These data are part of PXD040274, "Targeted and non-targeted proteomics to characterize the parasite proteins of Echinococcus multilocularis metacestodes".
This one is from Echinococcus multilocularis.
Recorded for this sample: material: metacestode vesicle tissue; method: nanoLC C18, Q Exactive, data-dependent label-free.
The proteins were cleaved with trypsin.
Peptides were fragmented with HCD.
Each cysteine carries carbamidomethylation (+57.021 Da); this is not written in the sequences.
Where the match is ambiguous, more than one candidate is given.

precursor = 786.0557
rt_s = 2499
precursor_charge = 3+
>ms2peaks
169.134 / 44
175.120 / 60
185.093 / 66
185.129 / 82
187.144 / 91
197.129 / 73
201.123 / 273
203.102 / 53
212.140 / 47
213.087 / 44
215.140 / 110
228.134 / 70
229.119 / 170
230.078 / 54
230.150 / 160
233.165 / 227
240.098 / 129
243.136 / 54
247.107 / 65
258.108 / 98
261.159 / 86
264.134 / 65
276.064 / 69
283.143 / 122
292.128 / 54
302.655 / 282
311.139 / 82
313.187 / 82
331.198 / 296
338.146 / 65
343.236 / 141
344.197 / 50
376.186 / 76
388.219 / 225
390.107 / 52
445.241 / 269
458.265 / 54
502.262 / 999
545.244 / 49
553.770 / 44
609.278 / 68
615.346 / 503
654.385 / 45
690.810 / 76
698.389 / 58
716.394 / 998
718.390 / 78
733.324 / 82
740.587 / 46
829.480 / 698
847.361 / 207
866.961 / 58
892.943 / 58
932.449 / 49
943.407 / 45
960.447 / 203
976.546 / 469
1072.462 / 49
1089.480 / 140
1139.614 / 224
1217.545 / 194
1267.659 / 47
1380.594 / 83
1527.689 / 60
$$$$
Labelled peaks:
* 502.262 = y6+
* 716.394 = y8+
* 829.480 = y9+
* 615.346 = y7+
* 976.546 = y10+
* 331.198 = y3+
* 201.123 = int. LD-CO
* 445.241 = y5+
* 233.165 = int. FI-CO
* 388.219 = y4+
* 1139.614 = y11+
* 847.361 = b7+
* 960.447 = b8+
* 1217.545 = b10+
* 229.119 = int. LD
* 230.150 = b2+
* 343.236 = b3+
* 1089.480 = b9+
* 240.098 = int. EQ-H2O
* 283.143 = int. YF-CO
* 215.140 = int. IT
* 258.108 = int. EQ
* 187.144 = int. IT-CO
* 261.159 = int. FI
* 1380.594 = b11+
* 311.139 = int. YF
* 313.187 = y3-H2O+
* 733.324 = b6+
* 690.810 = b11++
* 197.129 = int. IT-H2O
* 228.134 = int. NL
* 276.064 = int. DC
* 609.278 = b10++
* 185.093 = int. PS
* 264.134 = int. QY-CO
* 1527.689 = b12+
* 698.389 = y8-H2O+
* 230.078 = int. DN
* 292.128 = int. QY
* 458.265 = b4+
* 243.136 = int. LE
* 390.107 = int. CDN
* 545.244 = b9++
* 1072.462 = b9-NH3+
* 932.449 = a8+
* 212.140 = b2-H2O+
* 1267.659 = y12+
* 943.407 = b8-NH3+
Top hit: TKLDCDNLEQYFITLGGGPSK
Probability correct: 0.99
Modifications: only the fixed ones
Chemical formula: C103H162N26O35S
Calculated mass: 2355.1417 Da
Intensity explained: 88%
Bonds covered: 16 of 20
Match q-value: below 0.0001
Protein: ATP-dependent RNA helicase (EmuJ_000545600, A0A068Y0A4)
Protein's organism: Echinococcus multilocularis
Measured neutral mass: 2355.145 Da
Residues whose order the peaks leave open: T1-K2, C5-D6, P19-K21